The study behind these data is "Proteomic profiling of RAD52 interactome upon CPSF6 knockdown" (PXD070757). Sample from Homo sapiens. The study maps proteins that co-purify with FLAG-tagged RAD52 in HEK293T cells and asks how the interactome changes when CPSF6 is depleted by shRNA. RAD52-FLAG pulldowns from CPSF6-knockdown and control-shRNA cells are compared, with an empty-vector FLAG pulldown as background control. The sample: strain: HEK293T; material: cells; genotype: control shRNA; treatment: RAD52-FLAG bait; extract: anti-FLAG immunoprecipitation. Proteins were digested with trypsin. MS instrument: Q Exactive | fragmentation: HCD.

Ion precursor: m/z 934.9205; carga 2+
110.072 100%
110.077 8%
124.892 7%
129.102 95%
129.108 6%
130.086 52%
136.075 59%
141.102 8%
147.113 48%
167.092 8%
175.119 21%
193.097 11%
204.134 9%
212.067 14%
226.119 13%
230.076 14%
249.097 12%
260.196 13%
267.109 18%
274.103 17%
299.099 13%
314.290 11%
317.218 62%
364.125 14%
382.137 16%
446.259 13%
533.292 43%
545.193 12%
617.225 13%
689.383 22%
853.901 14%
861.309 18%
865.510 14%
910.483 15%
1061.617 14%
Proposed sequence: (cam)-DGSYHEDVGYGVSEGLK
Confidence: 0.70
Neutral mass: 1867.826 Da
Assigned peaks: 147.113 (y1) | 260.196 (y2) | 317.218 (y3) | 446.259 (y4) | 533.292 (y5) | 689.383 (y7) | 230.076 (b2) | 617.225 (b5) | 861.309 (b7) | 129.102 (y1-H2O) | 130.086 (y1-NH3) | 212.067 (b2-H2O) | 299.099 (b3-H2O) | 249.097 (internal-HE-H2O) | 267.109 (internal-HE) | 274.103 (internal-SEG) | 364.125 (internal-HED-H2O) | 382.137 (internal-HED) | 110.072 (immonium H) | 136.075 (immonium Y)